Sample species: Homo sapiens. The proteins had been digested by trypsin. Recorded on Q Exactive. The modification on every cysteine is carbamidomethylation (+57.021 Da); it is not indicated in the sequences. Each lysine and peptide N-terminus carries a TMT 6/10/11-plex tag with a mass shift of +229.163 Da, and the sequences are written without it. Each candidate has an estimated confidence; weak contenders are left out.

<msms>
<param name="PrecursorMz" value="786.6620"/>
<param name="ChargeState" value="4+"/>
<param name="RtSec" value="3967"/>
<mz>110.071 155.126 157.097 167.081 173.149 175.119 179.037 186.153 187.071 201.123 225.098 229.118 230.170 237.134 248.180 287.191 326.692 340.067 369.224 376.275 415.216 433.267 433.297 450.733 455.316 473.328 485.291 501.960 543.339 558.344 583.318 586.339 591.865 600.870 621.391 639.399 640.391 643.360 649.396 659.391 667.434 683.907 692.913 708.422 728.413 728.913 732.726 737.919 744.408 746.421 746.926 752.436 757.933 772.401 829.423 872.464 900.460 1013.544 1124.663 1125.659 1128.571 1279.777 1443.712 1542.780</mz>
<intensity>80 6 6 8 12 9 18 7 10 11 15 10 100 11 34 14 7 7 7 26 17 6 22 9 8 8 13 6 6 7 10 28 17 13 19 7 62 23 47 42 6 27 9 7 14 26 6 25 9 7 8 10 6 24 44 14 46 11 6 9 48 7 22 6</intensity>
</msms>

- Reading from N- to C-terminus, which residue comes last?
  Lysine, symbol K.

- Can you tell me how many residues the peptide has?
  Number of residues: 24.

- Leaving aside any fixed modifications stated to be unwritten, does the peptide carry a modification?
  Yes. Reportable: phosphorylation on S20.

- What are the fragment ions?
  376.275 -> y1; 433.297 -> y2; 659.391 -> y4; 287.191 -> b1; 485.291 -> b3; 586.339 -> b4; 643.360 -> b5; 772.401 -> b6; 829.423 -> b7; 900.460 -> b8; 1013.544 -> b9; 1128.571 -> b10; 1443.712 -> b13; 1542.780 -> b14; 728.413 -> y5-H3PO4; 543.339 -> y6-H3PO4^2; 583.318 -> y6-H2O^2; 591.865 -> y7-H3PO4^2; 1279.777 -> y8-H3PO4; 640.391 -> y8-H3PO4^2; 683.907 -> y9-H3PO4^2; 752.436 -> y10-H3PO4^2; 558.344 -> a4; 744.408 -> a6; 872.464 -> a8; 187.071 -> int. GE; 201.123 -> int. LS; 225.098 -> int. HS; 229.118 -> int. LD; 237.134 -> int. VH; 415.216 -> int. LSDV; 455.316 -> int. PK; 639.399 -> int. SPPK; 110.071 -> imm(H); 230.170 -> tag ion

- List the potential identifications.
    GPTTGEGALDLSDVHSPPKS[Phospho]PEGK (0.85)
  GPTTGEGALDLSDVHS[Phospho]PPKSPEGK (0.15)
Positional isomers that this scan does not fully resolve.

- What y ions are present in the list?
  y1, y2 and y4.

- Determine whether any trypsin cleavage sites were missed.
  missed=1; after K19.

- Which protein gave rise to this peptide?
  Centrosomal protein 43 (CEP43, O95684), residues 141 to 164.

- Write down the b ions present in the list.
  b1, b3, b4, b5, b6, b7, b8, b9, b10, b13 and b14.